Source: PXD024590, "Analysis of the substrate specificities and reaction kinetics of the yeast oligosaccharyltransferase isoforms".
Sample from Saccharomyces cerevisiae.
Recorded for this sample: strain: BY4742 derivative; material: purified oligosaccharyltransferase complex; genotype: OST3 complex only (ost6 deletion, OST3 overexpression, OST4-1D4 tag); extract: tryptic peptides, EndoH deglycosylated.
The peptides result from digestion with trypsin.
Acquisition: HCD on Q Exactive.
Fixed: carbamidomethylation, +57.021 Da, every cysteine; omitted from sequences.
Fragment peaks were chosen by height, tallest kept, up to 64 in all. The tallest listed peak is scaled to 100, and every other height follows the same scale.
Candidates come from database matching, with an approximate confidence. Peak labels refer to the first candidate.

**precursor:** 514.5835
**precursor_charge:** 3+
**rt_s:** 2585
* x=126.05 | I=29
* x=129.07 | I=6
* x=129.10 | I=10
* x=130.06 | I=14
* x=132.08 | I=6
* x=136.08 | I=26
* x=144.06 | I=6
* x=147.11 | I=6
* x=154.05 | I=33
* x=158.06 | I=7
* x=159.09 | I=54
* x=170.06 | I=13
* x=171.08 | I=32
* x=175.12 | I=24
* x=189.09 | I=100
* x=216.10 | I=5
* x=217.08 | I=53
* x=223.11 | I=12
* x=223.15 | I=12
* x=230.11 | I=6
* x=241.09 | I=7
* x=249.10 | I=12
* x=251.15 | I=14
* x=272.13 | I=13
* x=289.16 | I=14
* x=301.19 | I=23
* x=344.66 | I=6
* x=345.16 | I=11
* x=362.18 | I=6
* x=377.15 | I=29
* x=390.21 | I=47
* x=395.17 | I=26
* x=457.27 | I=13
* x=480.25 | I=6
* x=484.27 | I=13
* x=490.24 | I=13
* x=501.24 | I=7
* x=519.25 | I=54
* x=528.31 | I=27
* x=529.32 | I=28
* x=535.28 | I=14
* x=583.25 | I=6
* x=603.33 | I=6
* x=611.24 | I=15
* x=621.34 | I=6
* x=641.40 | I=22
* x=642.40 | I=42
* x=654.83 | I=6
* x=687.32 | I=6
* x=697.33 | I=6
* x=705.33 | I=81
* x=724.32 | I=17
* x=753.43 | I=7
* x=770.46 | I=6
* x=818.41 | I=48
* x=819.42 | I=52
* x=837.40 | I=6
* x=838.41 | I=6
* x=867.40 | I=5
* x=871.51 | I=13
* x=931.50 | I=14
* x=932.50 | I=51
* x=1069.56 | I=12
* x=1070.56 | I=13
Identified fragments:
y1 +R	175.12
y2 +N	289.16
y3 +T	390.21
y4 +E	519.25
y5 +W	705.33
y6 +L	818.41
y7 +L	931.50
b2 +SE	217.08
b5 +EQH	611.24
b6 +L	724.32
b7 +L	837.40
y2-NH3	272.13
y4-H2O	501.24
y5-H2O	687.32
y5-NH3^2	344.66
a2	189.09
a5	583.25
internal TN	216.10
internal HL-CO	223.15
internal HL	251.15
internal EQH-H2O	377.15
internal EQH	395.17
Imm-W	159.09
b7 isotope	838.41
Peptide: SEEQHLLWETNR, very high
Elemental formula: C66H100N20O23 | Precursor mass error: +1.1 ppm | Share of listed intensity explained: 51% | Bond coverage: 8 of 11 | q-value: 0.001 | Species: Saccharomyces cerevisiae | Order not fixed by the main ion series: S1-E2, E3-H5